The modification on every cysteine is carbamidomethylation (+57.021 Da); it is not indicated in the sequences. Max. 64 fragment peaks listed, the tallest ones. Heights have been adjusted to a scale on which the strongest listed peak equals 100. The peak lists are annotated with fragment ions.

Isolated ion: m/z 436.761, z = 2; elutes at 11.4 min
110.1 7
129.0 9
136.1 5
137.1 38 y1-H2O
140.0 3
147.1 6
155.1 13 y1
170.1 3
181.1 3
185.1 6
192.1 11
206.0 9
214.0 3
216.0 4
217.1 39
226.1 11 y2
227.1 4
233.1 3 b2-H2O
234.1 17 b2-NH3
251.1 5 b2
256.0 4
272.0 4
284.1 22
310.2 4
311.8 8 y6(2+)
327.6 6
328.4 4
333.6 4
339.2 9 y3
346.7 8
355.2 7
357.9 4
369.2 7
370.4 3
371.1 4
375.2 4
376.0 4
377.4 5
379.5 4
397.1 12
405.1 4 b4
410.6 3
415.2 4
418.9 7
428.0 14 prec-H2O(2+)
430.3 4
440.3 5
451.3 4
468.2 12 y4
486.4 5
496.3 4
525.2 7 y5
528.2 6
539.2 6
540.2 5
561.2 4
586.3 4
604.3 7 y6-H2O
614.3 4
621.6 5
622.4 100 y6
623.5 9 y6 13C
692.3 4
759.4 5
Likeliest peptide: NK(+8.01)PGEIAK(+8.01) - 0.99
Mods: a heavy SILAC label on K2 and a heavy SILAC label on K8
Elemental formula: C25[13C]12H65N7[15N]4O12
Theoretical neutral mass: 871.5098 Da
Explained intensity: 46%
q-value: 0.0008
Source protein: Serine/threonine-protein kinase VRK1 (VRK1, Q99986)
Protein positions: 294-301
Organism: Homo sapiens
Residues whose order the peaks leave open: N1-K2

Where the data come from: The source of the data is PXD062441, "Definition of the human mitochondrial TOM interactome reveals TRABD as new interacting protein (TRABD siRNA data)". The sample under study is from Homo sapiens. The sample: strain: HEK293 Flp-In T-REx; material: whole cell lysate; medium: SILAC DMEM high glucose with 10% dialyzed FBS; time: 72 h after siRNA transfection; silac mix: TRABD siRNA versus non-targeting siRNA. Proteolysis was carried out with trypsin. Spectra were acquired by HCD fragmentation; the instrument was Orbitrap Ascend. MS2 resolution: low (0.5 m/z tolerance).